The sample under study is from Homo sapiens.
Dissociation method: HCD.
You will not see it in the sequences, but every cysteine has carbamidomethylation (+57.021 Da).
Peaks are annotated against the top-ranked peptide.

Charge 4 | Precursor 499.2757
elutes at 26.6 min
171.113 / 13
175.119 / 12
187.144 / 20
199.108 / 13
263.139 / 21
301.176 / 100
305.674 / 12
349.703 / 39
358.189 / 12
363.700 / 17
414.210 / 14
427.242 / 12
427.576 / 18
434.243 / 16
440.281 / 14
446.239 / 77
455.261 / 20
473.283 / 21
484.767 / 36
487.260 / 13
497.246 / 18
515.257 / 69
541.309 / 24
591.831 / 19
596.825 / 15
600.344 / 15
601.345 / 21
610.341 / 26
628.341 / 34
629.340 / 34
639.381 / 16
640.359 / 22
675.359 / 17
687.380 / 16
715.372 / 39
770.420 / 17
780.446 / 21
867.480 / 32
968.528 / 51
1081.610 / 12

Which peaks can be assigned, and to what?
{"y1 +R": 175.119, "y4 +NIA": 473.283, "y5 +H": 610.341, "y5^2": 305.674, "y7 +GL": 780.446, "y8 +S": 867.480, "y8^2": 434.243, "y9 +T": 968.528, "y9^2": 484.767, "y10 +I": 1081.610, "y10^2": 541.309, "y11^2 +T": 591.831, "y12^2 +P": 640.359, "y12^3": 427.242, "b3 +REQ": 414.210, "b4 +T": 515.257, "b5 +L": 628.341, "b6 +S": 715.372, "b6^2": 358.189, "y13-NH3^2": 675.359, "b4-H2O": 497.246, "a4": 487.260, "a5": 600.344, "a6": 687.380, "internal GL": 171.113, "internal PT": 199.108, "y12^3 iso1": 427.576}

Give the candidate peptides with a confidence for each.
REQTLSPTITSGLHNIAR (0.99)

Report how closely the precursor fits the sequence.
m/z calculated: 499.2749. Resulting error: +1.6 ppm.

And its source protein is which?
Protein transport protein Sec31A (SEC31A, O94979), residues 1158 to 1175.